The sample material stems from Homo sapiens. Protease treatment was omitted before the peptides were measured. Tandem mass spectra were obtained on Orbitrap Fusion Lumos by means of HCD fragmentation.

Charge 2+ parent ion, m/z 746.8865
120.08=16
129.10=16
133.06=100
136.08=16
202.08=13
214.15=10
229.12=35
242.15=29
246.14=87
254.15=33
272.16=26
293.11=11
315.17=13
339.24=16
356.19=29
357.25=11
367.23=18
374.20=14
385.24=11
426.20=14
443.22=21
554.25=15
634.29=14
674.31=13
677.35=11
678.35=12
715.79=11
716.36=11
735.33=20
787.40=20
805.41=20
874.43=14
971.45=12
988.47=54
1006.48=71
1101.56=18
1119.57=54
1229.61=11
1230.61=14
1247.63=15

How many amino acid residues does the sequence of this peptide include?
14 amino acid residues.

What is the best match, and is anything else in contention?
IGTIYEGASNIQLN
Conf.: 99%

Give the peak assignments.
- y1, 133.06
- Y immonium, 136.08
- internal SN, 202.08
- internal IQ-CO, 214.15
- y2-NH3, 229.12
- internal IQ, 242.15
- y2, 246.14
- b3-H2O, 254.15
- b3, 272.16
- internal YE, 293.11
- internal SNI, 315.17
- y3-H2O, 356.19
- a4, 357.25
- b4-H2O, 367.23
- y3, 374.20
- b4, 385.24
- internal SNIQ, 443.22
- b6, 677.35
- b7-H2O, 716.36
- b8-H2O, 787.40
- b8, 805.41
- b9-H2O, 874.43
- b10-H2O, 988.47
- b10, 1006.48
- b11-H2O, 1101.56
- b11, 1119.57
- b12-H2O, 1229.61
- b12-H2O isotope, 1230.61
- b12, 1247.63

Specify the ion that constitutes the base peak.
What appears at m/z 133.06 is y1, namely the last residue (N), charge 1+.

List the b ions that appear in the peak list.
b3, b4, b6, b8, b10, b11 and b12.

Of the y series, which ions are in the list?
y1, y2 and y3.